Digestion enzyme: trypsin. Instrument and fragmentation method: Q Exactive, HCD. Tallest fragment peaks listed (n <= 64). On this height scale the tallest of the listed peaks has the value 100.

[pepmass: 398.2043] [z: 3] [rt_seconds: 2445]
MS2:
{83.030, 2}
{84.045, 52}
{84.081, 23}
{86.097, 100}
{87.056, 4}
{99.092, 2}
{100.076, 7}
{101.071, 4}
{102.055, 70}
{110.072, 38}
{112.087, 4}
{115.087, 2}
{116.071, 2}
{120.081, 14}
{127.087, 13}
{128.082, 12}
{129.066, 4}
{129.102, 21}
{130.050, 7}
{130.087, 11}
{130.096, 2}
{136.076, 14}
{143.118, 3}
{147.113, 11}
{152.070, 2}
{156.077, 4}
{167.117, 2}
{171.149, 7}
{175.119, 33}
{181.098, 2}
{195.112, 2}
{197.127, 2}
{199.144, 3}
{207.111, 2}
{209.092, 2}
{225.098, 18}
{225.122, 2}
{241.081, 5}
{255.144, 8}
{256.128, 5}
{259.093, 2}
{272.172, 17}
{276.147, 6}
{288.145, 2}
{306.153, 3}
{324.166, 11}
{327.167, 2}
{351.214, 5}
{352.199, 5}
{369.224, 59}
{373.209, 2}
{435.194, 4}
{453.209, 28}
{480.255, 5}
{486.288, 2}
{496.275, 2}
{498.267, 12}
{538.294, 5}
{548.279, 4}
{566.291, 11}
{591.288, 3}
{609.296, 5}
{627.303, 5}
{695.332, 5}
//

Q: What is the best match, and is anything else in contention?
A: {"HSVELEEPPR": "99%"}

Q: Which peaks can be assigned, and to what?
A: imm(E-H2O) (84.045), imm(L/I) (86.097), imm(E) (102.055), imm(H) (110.072), imm(R-NH3) (112.087), int. PP-CO (167.117), y1 (175.119), int. PP (195.112), b2 (225.098), int. EE-H2O (241.081), y2-NH3 (255.144), int. EE (259.093), y2 (272.172), b3-H2O (306.153), b3 (324.166), y3-H2O (351.214), y3-NH3 (352.199), y3 (369.224), b4-H2O (435.194), b4 (453.209), y4-H2O (480.255), y4 (498.267), a5 (538.294), b5-H2O (548.279), b5 (566.291), y5-H2O (609.296), y5 (627.303), b6 (695.332)

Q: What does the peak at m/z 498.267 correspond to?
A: m/z 498.267 is due to y4, that is, the last 4 residues (EPPR), charge 1+.

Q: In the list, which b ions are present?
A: b2, b3, b4, b5 and b6.

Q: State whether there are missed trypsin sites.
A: None.

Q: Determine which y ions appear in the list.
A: y1, y2, y3, y4 and y5.